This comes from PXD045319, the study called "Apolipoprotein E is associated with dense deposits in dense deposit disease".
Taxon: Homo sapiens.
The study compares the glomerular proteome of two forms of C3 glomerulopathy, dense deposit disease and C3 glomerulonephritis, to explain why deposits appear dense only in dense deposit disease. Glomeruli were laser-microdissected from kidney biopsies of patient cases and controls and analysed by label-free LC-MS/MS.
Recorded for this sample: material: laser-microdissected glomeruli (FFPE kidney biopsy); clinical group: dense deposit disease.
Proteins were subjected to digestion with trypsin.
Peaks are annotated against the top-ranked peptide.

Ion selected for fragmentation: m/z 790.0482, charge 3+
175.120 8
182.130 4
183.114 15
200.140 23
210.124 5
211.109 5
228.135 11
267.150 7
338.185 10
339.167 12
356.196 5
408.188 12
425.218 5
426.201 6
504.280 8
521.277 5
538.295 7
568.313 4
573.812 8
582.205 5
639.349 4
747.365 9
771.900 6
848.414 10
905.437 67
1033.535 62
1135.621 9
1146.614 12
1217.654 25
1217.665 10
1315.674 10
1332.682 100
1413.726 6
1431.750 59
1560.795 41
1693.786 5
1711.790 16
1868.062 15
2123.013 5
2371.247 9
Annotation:
- 175.120: y(1) +R
- 504.280: y(4) +SLE
- 747.365: y(6) +NE
- 848.414: y(7) +T
- 905.437: y(8) +G
- 1033.535: y(9) +K
- 1146.614: y(10) +L
- 573.812: y(10)++
- 1217.654: y(11) +A
- 1332.682: y(12) +D
- 1431.750: y(13) +V
- 1560.795: y(14) +E
- 1711.790: y(15) +C[+47.9847]
- 228.135: b(2) +QV
- 356.196: b(3) +Q
- 771.900: y(14)-H2O++
- 1693.786: y(15)-H2O
- 2123.013: y(19)-H2O
- 210.124: b(2)-H2O
- 211.109: b(2)-NH3
- 338.185: b(3)-H2O
- 339.167: b(3)-NH3
- 425.218: b(4)-H2O
- 426.201: b(4)-NH3
- 538.295: b(5)-H2O
- 639.349: b(6)-H2O
- 200.140: a(2)
Proposed peptides:
1. QVQSLTC[+47.9847]EVDALKGTNESLER (prob. 85%)
Intensity explained: 83%; Bond coverage: 14 of 20; Precursor neutral mass: 2367.123 Da; Order not fixed by the main ion series: Q1-V2, S4-T6, N16-E17, S18-E20